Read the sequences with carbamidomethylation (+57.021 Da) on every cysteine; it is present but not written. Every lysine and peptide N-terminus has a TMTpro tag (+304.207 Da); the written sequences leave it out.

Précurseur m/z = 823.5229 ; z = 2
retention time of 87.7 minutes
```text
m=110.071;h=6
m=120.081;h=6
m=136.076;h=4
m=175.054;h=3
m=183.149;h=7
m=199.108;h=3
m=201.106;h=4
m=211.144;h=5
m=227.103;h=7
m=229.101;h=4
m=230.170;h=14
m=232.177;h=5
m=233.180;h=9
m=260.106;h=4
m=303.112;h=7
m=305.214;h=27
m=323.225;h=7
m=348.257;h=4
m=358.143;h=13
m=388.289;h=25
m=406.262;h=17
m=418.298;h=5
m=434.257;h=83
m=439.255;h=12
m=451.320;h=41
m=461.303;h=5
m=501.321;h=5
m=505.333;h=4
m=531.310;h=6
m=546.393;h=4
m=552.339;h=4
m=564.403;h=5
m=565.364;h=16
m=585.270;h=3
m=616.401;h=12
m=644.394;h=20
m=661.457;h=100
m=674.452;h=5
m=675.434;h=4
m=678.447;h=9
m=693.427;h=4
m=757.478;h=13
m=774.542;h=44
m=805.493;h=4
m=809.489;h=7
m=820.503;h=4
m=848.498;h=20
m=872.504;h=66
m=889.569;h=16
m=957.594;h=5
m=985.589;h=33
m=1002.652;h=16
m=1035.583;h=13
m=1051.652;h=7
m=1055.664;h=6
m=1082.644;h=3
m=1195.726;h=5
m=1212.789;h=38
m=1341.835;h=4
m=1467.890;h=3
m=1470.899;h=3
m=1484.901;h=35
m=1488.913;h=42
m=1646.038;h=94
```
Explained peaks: 183.149 -> PI-CO internal, 211.144 -> PI internal, 305.214 -> whole tag, 406.262 -> a1, 434.257 -> b1, 439.255 -> PILD internal, 451.320 -> y1, 531.310 -> b2, 546.393 -> y2-H2O, 552.339 -> PILDL internal, 564.403 -> y2, 616.401 -> a3, 644.394 -> b3, 661.457 -> y3, 757.478 -> b4, 774.542 -> y4, 872.504 -> b5, 889.569 -> y5, 957.594 -> a6, 985.589 -> b6, 1002.652 -> y6, 1082.644 -> b7, 1195.726 -> b8, 1212.789 -> y8, 1646.038 -> p
Peptide call: EPILDLPLK
Posterior probability: 0.99
Modifications: only the fixed ones; Elemental formula: C65[13C]14H134N12[15N]4O20; Precursor mass error: +0.1 ppm; Matched intensity: 67%; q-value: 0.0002; Protein: Type II inositol 1,4,5-trisphosphate 5-phosphatase (Inpp5b, D4A2N2); Precursor neutral mass: 1645.031 Da

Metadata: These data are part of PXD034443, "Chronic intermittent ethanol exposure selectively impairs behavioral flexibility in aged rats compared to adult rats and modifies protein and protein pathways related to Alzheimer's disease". Sample from Rattus norvegicus. Recorded for this sample: material: hippocampus; time: aged (70 weeks old at start); tmt mix: ethanol gavage and water gavage rats; fraction: 6. Digestion protease: trypsin. Which instrument? Q Exactive HF.